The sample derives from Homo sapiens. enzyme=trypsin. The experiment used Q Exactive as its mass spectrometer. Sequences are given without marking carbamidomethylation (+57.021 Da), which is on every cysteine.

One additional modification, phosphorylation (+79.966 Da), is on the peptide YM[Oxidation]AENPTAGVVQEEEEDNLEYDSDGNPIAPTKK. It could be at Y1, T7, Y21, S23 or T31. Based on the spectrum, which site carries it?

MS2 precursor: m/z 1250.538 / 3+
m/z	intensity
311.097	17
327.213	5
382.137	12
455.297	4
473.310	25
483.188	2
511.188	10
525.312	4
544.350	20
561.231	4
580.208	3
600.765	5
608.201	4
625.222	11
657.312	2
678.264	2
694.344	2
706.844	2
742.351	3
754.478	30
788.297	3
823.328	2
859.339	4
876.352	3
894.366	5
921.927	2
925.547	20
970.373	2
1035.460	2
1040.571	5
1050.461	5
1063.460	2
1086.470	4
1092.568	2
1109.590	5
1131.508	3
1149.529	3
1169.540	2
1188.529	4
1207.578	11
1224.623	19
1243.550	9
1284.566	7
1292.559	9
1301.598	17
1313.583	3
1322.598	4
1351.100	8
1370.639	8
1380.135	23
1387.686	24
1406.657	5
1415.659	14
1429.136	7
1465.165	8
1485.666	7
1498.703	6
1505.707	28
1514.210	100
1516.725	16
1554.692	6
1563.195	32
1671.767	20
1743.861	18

Judged by y11 at 1207.578 and y12 at 1322.598, the fit is to S23 and not to Y21. For y4 at 473.310, y7 at 754.478 and y9 at 925.547, S23 gives a match and placement on T31 gives none. Take b8 at 894.366, y11 at 1207.578 and y13 at 1485.666: this evidence fits S23 and not T7. Result: site S23, YM[Oxidation]AENPTAGVVQEEEEDNLEYDS[Phospho]DGNPIAPTKK.

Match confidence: confident, 99%
Ions assigned: b3 at 382.137, y4-H2O at 455.297, y4 at 473.310, a4 at 483.188, b4 at 511.188, y5 at 544.350, b5-CH4SO at 561.231, b5-NH3 at 608.201, b5 at 625.222, y13-H3PO4 2+ at 694.344, y7 at 754.478, b7 at 823.328, b8-H2O at 876.352, b8 at 894.366, y9 at 925.547, y10 at 1040.571, b10 at 1050.461, y11-H3PO4 at 1109.590, b11-H2O at 1131.508, b11 at 1149.529, y11 at 1207.578, y12-H3PO4 at 1224.623, y22-NH3 2+ at 1292.559, y23-H3PO4 2+ at 1301.598, y12 at 1322.598, y13-H3PO4 at 1387.686, y13 at 1485.666, y28-H3PO4 2+ at 1514.210, y14-H3PO4 at 1516.725, y28-NH3 2+ at 1554.692, y28 2+ at 1563.195, y16-H3PO4 at 1743.861